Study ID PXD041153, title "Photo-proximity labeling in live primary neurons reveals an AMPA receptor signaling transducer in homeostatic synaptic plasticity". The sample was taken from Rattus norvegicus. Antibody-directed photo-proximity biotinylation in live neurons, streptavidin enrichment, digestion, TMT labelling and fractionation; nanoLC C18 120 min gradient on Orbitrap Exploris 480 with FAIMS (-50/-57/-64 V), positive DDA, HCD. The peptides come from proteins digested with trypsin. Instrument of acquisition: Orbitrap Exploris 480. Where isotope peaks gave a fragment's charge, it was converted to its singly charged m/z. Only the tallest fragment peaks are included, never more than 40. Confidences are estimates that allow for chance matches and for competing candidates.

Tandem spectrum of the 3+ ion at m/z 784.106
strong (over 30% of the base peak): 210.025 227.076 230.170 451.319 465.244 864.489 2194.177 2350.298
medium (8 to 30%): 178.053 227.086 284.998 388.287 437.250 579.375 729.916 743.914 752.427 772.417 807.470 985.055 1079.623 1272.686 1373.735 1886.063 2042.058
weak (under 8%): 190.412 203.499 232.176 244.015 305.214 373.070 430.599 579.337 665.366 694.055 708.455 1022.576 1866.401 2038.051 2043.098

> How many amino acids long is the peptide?
It has 12 residues.

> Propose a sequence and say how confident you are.
[TMTpro]-C[Carbamidomethyl]PYK[TMTpro]DTLGPMQK[TMTpro] 0.99

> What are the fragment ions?
  864.49 y5
  465.24 b1
  2350.30 p
  451.32 y1
  1886.06 y11
  1272.69 b5
  743.91 b7^2+
  1373.74 b6
  807.47 y4
  579.38 y2
  437.25 a1
  772.42 b8^2+
  579.34 b4^2+
  305.21 whole tag
  1022.58 internal PYK[TMTpro]DTL